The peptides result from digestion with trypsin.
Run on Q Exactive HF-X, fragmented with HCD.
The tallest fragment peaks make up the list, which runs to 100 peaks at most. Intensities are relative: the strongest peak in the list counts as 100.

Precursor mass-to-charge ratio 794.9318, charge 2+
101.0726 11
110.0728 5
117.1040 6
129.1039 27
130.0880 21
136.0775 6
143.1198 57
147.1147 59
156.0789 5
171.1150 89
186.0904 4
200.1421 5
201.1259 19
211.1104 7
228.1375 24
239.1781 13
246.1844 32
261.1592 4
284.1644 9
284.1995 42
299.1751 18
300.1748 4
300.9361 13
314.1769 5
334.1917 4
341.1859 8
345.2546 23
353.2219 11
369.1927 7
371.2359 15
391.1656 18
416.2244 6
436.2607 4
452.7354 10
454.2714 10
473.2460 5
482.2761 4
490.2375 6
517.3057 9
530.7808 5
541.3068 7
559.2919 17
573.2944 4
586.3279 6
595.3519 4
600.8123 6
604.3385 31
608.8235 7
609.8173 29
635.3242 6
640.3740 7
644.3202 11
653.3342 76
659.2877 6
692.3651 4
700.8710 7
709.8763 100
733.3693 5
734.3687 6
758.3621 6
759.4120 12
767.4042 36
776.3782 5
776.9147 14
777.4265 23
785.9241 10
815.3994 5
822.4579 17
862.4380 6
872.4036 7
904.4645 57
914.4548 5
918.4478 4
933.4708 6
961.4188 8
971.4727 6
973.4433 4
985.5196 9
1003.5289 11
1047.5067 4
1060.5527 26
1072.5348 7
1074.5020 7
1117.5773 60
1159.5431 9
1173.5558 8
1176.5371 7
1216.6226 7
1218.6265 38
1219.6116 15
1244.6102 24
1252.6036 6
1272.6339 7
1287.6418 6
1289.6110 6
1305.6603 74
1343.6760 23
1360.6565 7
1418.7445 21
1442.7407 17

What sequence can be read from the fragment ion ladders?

Neutral mass 1587.849 Da (precursor m/z 794.9318, 2+).

y ladder from the C-terminus, baseline water + proton = 19.018:
y1 147.1147: +128.0969 = K
y2 246.1844: +99.0697 = V
y3 345.2546: +99.0702 = V
y5 517.3057: +172.0511 = a gap that may be D + G (this step gives no order)
y6 604.3385: +87.0328 = S
y7 767.4042: +163.0657 = Y
y8 904.4645: +137.0603 = H
y9 1003.5289: +99.0644 = V
y10 1060.5527: +57.0238 = G
y11 1117.5773: +57.0246 = G
y12 1218.6265: +101.0492 = T
y13 1305.6603: +87.0338 = S
y14 1418.7445: +113.0842 = L/I
From the last y ion to the intact peptide (MH+): 170.11 = a gap that may be A + V, or G + L/I (this step gives no order)

The b ions, taken from the N-terminus, build up from a proton (1.007):
b2 171.1150: +170.1077 = a gap that may be A + V, or G + L/I (this step gives no order)
b3 284.1995: +113.0845 = L/I
b4 371.2359: +87.0364 = S
b? 586.3279: +215.0920 = a gap that may be N + T, or Q + S (this step gives no order)
b? 822.4579: +236.1300 = a gap that may be H + V (this step gives no order)
b? 985.5196: +163.0617 = Y
b? 1244.6102: +259.0906 = a gap that may be C + R, or M + Q (this step gives no order)
b? 1343.6760: +99.0658 = V
b? 1442.7407: +99.0647 = V
Spacing between the final b ion and MH+ minus water: 128.11 = K

What the steps support is [gap 170.1077]LSTGGVHYS[gap 172.0511]VVK; they leave the rest open. Read L as L or I.

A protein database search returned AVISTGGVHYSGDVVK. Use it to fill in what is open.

170.1077: AV, 170.106 by calculation
172.0511: GD, 172.048 by calculation
Its calculated mass is 1587.826 Da, and the precursor gives 1587.849.

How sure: secure, 99%
Explained peaks: y1 at 147.11; y2 at 246.18; y3 at 345.25; y5 at 517.31; y6 at 604.34; y7 at 767.40; y8 at 904.46; y8^2 at 452.74; y9 at 1003.53; y10 at 1060.55; y10^2 at 530.78; y11 at 1117.58; y11^2 at 559.29; y12 at 1218.63; y12^2 at 609.82; y13 at 1305.66; y13^2 at 653.33; y14 at 1418.74; y14^2 at 709.88; y15^2 at 759.41; b2 at 171.12; b3 at 284.20; b4 at 371.24; b7 at 586.33; b9 at 822.46; b10 at 985.52; b13 at 1244.61; b14 at 1343.68; b15 at 1442.74; y1-18 at 129.10; y1-17 at 130.09; y12-18^2 at 600.81; y13-18 at 1287.64; y14-18^2 at 700.87; b4-18 at 353.22; b5-18 at 454.27; a2 at 143.12; prec-18^2 at 785.92; IS internal at 201.13; DVV internal at 314.18; immonium H at 110.07; immonium Y at 136.08